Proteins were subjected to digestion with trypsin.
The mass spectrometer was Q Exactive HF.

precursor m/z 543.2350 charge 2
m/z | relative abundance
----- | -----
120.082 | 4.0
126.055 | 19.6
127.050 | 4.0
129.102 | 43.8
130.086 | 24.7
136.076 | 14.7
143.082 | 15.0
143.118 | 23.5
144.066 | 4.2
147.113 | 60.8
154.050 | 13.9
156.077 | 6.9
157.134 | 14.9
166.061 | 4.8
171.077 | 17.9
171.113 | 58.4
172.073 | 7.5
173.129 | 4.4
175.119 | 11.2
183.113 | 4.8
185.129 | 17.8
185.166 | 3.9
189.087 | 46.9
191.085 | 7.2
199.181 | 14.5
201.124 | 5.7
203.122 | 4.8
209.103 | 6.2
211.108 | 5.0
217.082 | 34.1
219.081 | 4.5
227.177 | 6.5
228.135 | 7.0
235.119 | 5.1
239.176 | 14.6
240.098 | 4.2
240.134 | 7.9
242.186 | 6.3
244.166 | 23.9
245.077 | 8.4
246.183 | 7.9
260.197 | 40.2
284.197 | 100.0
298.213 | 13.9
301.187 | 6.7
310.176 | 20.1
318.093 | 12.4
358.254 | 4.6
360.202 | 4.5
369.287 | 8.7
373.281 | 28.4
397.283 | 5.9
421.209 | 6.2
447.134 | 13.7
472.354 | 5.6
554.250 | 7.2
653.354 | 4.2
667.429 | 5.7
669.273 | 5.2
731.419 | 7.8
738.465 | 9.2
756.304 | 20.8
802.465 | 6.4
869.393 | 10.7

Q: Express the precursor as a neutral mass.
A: Computed: 1084.455 Da. Method: (m/z − 1.00728) × 2.

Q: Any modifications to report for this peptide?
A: None to report.

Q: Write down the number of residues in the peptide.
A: 9 residues long.

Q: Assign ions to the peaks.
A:
ion	m/z
y1-H2O	129.10
y1-NH3	130.09
Y immonium	136.08
y1	147.11
a2	189.09
b2	217.08
y2	310.18
int(SDD)	318.09
y3-H2O	421.21
int(SDDE)	447.13
y4	554.25
y5	669.27
y6	756.30
y7	869.39

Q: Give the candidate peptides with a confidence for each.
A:
1. SEISDDEYK | 0.99

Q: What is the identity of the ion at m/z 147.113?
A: The peak at m/z 147.113 comes from y1, that is, the last residue (K), charge 1+.